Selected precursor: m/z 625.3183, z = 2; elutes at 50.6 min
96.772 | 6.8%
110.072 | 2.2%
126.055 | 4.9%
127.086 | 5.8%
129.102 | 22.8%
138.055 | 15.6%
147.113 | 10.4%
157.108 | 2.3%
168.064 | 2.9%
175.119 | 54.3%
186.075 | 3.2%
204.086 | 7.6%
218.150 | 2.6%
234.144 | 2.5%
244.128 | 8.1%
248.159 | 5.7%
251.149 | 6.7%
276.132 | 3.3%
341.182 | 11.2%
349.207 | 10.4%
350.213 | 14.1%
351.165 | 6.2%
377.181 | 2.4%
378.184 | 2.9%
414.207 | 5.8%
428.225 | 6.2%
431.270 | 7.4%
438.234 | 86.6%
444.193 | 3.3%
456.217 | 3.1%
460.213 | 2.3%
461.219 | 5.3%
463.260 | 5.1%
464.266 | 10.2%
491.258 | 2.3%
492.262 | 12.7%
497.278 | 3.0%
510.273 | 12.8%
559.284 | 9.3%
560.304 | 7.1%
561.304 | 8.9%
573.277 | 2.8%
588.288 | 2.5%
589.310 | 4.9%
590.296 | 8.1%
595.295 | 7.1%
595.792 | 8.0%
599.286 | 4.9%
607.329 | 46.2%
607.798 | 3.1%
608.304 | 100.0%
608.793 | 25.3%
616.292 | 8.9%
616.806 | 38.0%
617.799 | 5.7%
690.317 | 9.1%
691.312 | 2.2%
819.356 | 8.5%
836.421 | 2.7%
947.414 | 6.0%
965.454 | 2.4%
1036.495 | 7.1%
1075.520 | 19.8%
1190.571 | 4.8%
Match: (cam)-RAEFEEQKR (confidence 0.60) / none of these (confidence 0.40)
Observed mass: 1248.622 Da
Annotated peaks: 157.108 = y1-H2O; 175.119 = y1; 414.207 = b3; 431.270 = y3; 560.304 = y4; 616.806 = prec-NH3 2+; 690.317 = b5; 819.356 = b6; 836.421 = y6; 947.414 = b7; 965.454 = y7; 1036.495 = y8; 1075.520 = b8

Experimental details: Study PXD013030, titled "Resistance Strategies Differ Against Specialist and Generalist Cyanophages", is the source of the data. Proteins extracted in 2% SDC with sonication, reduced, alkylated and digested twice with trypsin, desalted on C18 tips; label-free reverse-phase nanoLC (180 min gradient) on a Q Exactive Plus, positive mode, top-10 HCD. Sample conditions: organism: Synechococcus; treatment: cyanophage infection. Protein cleavage by trypsin. Fragmentation used: HCD.